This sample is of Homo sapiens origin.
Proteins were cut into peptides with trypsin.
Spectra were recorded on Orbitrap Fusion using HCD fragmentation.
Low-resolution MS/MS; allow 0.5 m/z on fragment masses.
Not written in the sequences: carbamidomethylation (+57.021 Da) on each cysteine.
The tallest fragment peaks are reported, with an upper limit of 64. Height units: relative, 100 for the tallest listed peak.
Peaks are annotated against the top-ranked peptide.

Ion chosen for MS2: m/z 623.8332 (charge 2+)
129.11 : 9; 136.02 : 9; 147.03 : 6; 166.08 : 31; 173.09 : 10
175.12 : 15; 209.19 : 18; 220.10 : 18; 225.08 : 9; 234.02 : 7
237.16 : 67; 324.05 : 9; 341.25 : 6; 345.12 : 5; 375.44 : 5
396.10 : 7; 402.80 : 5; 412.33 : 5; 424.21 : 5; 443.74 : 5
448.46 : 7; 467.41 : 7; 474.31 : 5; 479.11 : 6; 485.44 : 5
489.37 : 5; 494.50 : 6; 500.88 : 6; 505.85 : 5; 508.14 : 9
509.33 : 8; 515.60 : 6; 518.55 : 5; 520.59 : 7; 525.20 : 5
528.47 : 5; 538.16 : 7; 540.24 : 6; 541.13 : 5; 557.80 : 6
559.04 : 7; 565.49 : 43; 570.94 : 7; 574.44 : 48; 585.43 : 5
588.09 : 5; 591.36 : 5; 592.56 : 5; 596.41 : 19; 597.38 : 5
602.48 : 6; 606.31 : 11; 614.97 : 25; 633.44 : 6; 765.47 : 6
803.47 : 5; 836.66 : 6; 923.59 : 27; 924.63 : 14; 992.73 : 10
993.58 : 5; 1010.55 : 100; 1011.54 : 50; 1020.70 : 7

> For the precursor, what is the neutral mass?
1245.652 Da = 2 × (m/z − 1.00728).

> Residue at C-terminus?
R, that is, arginine.

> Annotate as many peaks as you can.
175.12: y1, 474.31: y4, 602.48: y5, 765.47: y6, 923.59: y8, 1010.55: y9, 505.85: y9++, 574.44: y10++, 237.16: b2, 324.05: b3, 585.43: y5-NH3, 565.49: y10-H2O++, 220.10: b2-NH3, 209.19: a2, 614.97: p-H2O++, 136.02: Y immonium, 924.63: y8 M+1, 1011.54: y9 M+1

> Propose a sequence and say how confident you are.
VHSGTYQVTVR - 0.99